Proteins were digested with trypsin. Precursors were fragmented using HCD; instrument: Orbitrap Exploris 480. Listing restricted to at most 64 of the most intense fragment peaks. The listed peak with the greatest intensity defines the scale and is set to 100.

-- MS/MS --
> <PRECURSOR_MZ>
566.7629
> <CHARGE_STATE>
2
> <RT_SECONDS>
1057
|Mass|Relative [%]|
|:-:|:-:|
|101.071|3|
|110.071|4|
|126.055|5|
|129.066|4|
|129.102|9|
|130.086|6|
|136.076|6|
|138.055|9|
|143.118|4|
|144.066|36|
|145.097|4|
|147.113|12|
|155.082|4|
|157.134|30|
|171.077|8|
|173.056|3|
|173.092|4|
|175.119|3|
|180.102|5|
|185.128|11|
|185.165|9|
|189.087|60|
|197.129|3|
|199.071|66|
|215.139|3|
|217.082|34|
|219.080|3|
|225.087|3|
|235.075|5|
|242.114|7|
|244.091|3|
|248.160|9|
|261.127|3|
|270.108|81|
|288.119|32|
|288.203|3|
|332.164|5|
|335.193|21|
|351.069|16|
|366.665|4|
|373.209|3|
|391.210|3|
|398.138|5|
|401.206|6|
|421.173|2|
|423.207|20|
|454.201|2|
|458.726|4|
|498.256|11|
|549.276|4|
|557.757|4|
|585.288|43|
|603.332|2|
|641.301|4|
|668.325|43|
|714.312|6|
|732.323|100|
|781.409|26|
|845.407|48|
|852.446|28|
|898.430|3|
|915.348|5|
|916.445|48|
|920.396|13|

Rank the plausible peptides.
* DTAIM[+15.9949]SYSTK - secure

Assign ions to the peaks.
129.102 = y_1-H2O | 130.086 = y_1-NH3 | 136.076 = imm(Y) | 145.097 = internal TA-CO | 147.113 = y_1 | 155.082 = internal TA-H2O | 157.134 = internal AI-CO | 173.092 = internal TA | 185.128 = internal AI | 189.087 = a_2 | 199.071 = b_2-H2O | 217.082 = b_2 | 235.075 = internal M[+15.9949]S | 248.160 = y_2 | 261.127 = internal IM[+15.9949] | 270.108 = b_3-H2O | 288.119 = b_3 | 332.164 = internal AIM[+15.9949] | 335.193 = y_3 | 366.665 = y_6²⁺ | 373.209 = a_4 | 391.210 = y_7-CH4SO²⁺ | 398.138 = internal M[+15.9949]SY | 401.206 = b_4 | 423.207 = y_7²⁺ | 458.726 = y_8²⁺ | 498.256 = y_4 | 557.757 = precursor-H2O²⁺ | 585.288 = y_5 | 668.325 = y_6-CH4SO | 714.312 = y_6-H2O | 732.323 = y_6 | 781.409 = y_7-CH4SO | 845.407 = y_7 | 852.446 = y_8-CH4SO | 898.430 = y_8-H2O | 916.445 = y_8

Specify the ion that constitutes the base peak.
The annotation at m/z 732.323 is y_6, which stands for the last 6 residues (MSYSTK), charge 1+.

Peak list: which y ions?
y1, y2, y3, y4, y5, y6, y7 and y8.

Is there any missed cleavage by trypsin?
No missed cleavages.

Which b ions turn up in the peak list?
b2, b3 and b4.